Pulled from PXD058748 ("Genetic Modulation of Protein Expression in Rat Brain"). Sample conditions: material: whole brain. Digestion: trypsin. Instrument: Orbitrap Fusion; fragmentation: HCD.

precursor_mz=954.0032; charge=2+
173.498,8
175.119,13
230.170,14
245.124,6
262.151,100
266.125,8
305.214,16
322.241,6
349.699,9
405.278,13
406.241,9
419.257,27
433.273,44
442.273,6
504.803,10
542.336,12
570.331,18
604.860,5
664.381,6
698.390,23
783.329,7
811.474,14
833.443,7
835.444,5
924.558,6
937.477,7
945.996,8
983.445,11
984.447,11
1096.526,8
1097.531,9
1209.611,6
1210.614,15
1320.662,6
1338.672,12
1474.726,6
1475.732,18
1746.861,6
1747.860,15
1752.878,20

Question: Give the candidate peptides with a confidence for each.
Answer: (tmtpro)-QHQLITVTMSSDSR
Posterior probability: 0.99
Also possible: n/a

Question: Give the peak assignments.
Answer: y(1) (175.119), y(2) (262.151), y(7) (783.329), y(9) (983.445), y(10) (1096.526), y(11) (1209.611), y(13) (1474.726), b(1) (433.273), b(2) (570.331), b(3) (698.390), b(4) (811.474), b(5) (924.558), y(2)-NH3 (245.124), a(1) (405.278), a(2) (542.336), int(HQ) (266.125), intact tag (305.214), y(9) isotope (984.447), y(10) isotope (1097.531)

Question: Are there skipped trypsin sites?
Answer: The peptide contains none.